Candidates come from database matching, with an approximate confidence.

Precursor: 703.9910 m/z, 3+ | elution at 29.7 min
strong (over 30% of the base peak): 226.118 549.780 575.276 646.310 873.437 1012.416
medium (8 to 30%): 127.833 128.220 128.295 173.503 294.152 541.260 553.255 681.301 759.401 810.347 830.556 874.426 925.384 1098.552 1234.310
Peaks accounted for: y5 (575.28) | y6 (646.31) | y7 (759.40) | y8 (873.44) | y10 (1098.55) | y10++ (549.78) | b3 (294.15) | b5 (553.26) | b6 (681.30) | b7 (810.35) | b8 (925.38) | b9 (1012.42) | y10-NH3++ (541.26) | int. PQ (226.12)
Call: VGHC[Carbamidomethyl]VQEDSPQNLADEVGR
P(correct): 99%
Error: -1.6 ppm
Bond coverage: 10 of 18
Protein match: Probable protein phosphatase methylesterase 1 (B0464.9, Q9BIB3)
Residues: 314-332
Organism: Caenorhabditis elegans
Neutral mass: 2108.951 Da

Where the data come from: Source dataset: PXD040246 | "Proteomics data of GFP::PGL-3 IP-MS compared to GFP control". Derived from Caenorhabditis elegans. The sample: material: embryos; treatment: heat stress (26 °C); extract: GFP-Trap immunoprecipitation. The peptides result from digestion with trypsin. Instrument used: Orbitrap Exploris 480. Fragmentation used: HCD.